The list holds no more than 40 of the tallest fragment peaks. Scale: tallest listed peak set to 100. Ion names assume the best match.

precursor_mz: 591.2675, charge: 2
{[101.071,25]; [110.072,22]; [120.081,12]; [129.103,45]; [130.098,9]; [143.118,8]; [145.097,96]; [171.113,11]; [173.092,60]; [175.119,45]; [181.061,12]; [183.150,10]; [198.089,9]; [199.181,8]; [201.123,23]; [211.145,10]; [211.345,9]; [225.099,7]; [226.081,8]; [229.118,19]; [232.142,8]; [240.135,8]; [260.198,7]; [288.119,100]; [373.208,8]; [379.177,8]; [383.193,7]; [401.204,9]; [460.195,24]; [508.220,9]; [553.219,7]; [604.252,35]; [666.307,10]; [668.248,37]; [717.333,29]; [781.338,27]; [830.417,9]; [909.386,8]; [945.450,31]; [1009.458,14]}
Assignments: 175.119 (y1 +R), 232.142 (y2 +G), 379.177 (y3 +M(+15.99)), 508.220 (y4 +E), 668.248 (y5 +C(+57.02)), 781.338 (y6 +L), 173.092 (b2 +TA), 288.119 (b3 +D), 401.204 (b4 +L), 604.252 (y5-CH4SO), 717.333 (y6-CH4SO), 830.417 (y7-CH4SO), 945.450 (y8-CH4SO), 383.193 (b4-H2O), 145.097 (a2), 373.208 (a4), 201.123 (internal-DL-CO), 229.118 (internal-DL)
Suggested sequence: TADLLC(+57.02)EM(+15.99)GR
Estimated probability: 0.99
PTMs: carbamidomethylation on C6 and oxidation on M8; Molecular formula: C46H80N14O18S2; Precursor mass error: -1.0 ppm; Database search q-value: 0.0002; Source protein: 3-hydroxyacyl-CoA dehydrogenase (H16_A1526, Q0KBG3); Position in protein: 546-555; Precursor neutral mass: 1180.520 Da; Residues the ladder does not order: T1-A2

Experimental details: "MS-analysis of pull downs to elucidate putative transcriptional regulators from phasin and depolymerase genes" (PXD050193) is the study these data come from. The sample derives from Cupriavidus necator H16. Biotinylated promoter DNA on streptavidin magnetic beads pulled down proteins from French-press lysates. Eluates were separated by SDS-PAGE, then in-gel reduced, alkylated and trypsin-digested, and desalted on C18 StageTips. Analysis used a 50 cm C18 nanoLC column on a Q Exactive HF, DDA top10 HCD. Conditions of this sample: strain: Re2058/pCB113 (derived from H16); material: promoter pull-down eluate from crude protein extract; medium: mineral salts medium with canola oil and urea; treatment: promoter DNA pull-down. The peptides come from proteins digested with trypsin. The spectra were recorded on Q Exactive HF. The software merged each recognised isotope cluster into one peak at charge 1.